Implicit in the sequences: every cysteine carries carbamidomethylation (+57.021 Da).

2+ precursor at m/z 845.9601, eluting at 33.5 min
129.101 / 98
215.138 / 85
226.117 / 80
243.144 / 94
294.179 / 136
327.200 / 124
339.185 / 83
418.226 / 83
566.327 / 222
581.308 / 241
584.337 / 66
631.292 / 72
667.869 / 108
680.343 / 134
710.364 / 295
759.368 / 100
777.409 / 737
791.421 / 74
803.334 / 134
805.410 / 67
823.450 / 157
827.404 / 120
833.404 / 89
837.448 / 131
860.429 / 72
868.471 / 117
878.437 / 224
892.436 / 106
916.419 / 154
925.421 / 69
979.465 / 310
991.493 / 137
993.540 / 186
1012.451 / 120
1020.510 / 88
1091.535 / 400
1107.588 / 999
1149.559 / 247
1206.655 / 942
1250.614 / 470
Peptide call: EINKVNGIIESTVFK (0.90)
Modified residues: none; Chemical formula: C76H127N19O24; Monoisotopic mass: 1689.9301 Da; Bond coverage: 7 of 14; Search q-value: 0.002; Source protein: phosphoglycerate dehydrogenase (A6XGS4); Residues whose order the peaks leave open: E1-N3, G7-I8, E10-V13, F14-K15
Peak annotations:
129.101 → y1-H2O
215.138 → a2
294.179 → y2
566.327 → b5-H2O
584.337 → b5
667.869 → y12^2
710.364 → y6
823.450 → y7
837.448 → p-NH3^2
868.471 → b8
993.540 → y9
1107.588 → y10
1206.655 → y11
Apparently also in the isolation window: VVQLTGLSDPVYAEAK, charge 2, m/z 845.45; its peaks: b3 327.200, y4 418.226, y7 777.409, y8 892.436, y9 979.465, y12 1250.614

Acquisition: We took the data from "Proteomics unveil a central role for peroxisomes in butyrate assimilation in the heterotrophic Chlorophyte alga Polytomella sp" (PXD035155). The sample was sourced from Polytomella sp. SAG 198.80. Sample details: strain: SAG 198.80; material: cells; medium: HAP medium with acetate (1 gC/L); time: exponential growth phase. Enzyme used for proteolysis: trypsin. The data come from Q Exactive HF.